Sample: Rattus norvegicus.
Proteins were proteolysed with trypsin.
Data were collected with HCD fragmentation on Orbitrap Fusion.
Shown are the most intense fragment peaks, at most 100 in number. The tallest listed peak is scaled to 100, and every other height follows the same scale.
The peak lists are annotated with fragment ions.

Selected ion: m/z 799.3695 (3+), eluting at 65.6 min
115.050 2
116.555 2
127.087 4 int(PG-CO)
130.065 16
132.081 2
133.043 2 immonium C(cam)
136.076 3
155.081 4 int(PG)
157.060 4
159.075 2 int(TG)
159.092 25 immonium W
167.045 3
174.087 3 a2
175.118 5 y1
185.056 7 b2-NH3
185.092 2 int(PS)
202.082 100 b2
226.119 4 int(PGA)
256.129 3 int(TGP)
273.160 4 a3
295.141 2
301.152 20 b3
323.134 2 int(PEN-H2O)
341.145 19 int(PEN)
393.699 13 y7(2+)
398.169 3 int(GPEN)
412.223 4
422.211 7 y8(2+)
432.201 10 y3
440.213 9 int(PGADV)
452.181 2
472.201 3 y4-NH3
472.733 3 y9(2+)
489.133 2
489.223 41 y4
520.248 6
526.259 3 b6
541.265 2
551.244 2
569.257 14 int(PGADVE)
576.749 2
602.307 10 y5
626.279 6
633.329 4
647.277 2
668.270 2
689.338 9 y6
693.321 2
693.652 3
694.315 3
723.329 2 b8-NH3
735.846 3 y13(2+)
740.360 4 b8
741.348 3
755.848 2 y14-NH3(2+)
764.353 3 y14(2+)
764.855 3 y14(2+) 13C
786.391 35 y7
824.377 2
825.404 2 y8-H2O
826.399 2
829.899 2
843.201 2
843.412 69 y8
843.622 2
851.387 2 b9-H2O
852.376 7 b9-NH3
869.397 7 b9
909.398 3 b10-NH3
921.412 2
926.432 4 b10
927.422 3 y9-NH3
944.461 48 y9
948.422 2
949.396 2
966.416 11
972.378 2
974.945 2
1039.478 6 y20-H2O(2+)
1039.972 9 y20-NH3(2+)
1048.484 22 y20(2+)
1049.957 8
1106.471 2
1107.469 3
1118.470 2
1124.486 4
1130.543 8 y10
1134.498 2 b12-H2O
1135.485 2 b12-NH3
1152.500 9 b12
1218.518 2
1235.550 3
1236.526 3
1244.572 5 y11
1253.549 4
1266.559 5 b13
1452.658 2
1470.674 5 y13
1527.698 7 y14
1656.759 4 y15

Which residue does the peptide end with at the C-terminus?
Arginine, written R.

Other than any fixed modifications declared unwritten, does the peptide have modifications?
Yes, this peptide carries carbamidomethylation on C22.

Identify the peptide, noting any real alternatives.
SNVPGADVEGPENWTGPSLGPC[Carbamidomethyl]R
Est. probability: 99%
Alternatives: none

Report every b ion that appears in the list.
b2, b3, b6, b8, b9, b10, b12 and b13.

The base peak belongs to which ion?
m/z 202.082 is assigned as b2, that is, the first 2 residues (SN), charge 1+.

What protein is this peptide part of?
RCG47983, isoform CRA_a (Lrrn4cl, A6HZV8), residues 162 to 184.

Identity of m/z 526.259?
Assignment for m/z 526.259: b6, i.e. the first 6 residues (SNVPGA), charge 1+.